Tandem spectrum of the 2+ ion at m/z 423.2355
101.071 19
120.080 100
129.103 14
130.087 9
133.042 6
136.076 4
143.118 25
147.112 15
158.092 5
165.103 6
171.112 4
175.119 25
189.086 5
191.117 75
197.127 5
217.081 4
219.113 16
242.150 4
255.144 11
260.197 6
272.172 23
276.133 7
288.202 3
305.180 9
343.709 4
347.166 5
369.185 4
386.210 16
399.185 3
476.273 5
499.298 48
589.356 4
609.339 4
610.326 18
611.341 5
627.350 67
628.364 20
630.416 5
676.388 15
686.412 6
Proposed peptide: AFQLNPR
Match confidence: almost certain
Formula: C38H60N12O10
Error: +1.1 ppm
Matched intensity: 71%
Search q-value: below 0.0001
Precursor neutral mass: 844.456 Da
Fragment ions: 101.071 = immonium Q, 120.080 = immonium F, 158.092 = y1-NH3, 175.119 = y1, 191.117 = a2, 219.113 = b2, 242.150 = internal QL, 255.144 = y2-NH3, 272.172 = y2, 276.133 = internal FQ, 347.166 = b3, 369.185 = y3-NH3, 386.210 = y3, 499.298 = y4, 610.326 = y5-NH3, 627.350 = y5

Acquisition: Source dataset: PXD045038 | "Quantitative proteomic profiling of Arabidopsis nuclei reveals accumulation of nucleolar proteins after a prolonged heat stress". The sample comes from Arabidopsis thaliana. Sample conditions: strain: Col-0; material: seedling nuclei; time: 15-day-old seedlings; medium: MS medium with 1% sucrose; extract: nuclear protein extract. Enzymatic digestion was performed using trypsin. Spectrometer: Q Exactive Plus.